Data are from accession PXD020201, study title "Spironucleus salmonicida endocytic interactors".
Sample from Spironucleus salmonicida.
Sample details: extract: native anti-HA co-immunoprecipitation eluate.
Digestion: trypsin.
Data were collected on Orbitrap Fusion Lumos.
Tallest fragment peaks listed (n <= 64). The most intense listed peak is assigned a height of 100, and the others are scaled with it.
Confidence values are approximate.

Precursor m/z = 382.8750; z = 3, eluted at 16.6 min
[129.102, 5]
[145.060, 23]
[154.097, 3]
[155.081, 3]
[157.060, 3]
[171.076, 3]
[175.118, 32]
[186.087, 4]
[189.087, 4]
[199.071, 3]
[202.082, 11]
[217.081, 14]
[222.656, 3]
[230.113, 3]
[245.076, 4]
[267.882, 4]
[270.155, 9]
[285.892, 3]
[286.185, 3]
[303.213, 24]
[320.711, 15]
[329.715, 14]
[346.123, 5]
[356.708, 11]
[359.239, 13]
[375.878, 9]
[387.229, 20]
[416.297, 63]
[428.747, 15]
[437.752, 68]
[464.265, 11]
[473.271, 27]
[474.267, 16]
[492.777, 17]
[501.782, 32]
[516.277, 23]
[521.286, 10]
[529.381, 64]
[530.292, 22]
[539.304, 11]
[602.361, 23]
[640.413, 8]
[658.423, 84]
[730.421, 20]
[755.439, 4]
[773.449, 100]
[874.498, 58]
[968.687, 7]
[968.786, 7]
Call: SGGATDEIIKR, 0.99
PTMs: none; Molecular formula: C47H83N15O18; Mass error: -0.8 ppm; Bond coverage: 10 of 10; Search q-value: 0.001; Taxon: Spironucleus salmonicida; Order taken from the database: none
Marked peaks: b2 = 145.060, y1 = 175.118, internal-GGA = 186.087, internal-TD-CO = 189.087, internal-TD-H2O = 199.071, b3 = 202.082, internal-TD = 217.081, internal-GAT = 230.113, internal-DE = 245.076, y2-NH3 = 286.185, y2 = 303.213, y5-H2O^2 = 320.711, y5^2 = 329.715, internal-TDE = 346.123, y6^2 = 387.229, y3 = 416.297, y7-H2O^2 = 428.747, y7^2 = 437.752, y8-H2O^2 = 464.265, y8^2 = 473.271, y9-H2O^2 = 492.777, y9^2 = 501.782, y10-H2O^2 = 521.286, y4 = 529.381, y10^2 = 530.292, y5-H2O = 640.413, y5 = 658.423, y6-H2O = 755.439, y6 = 773.449, y7 = 874.498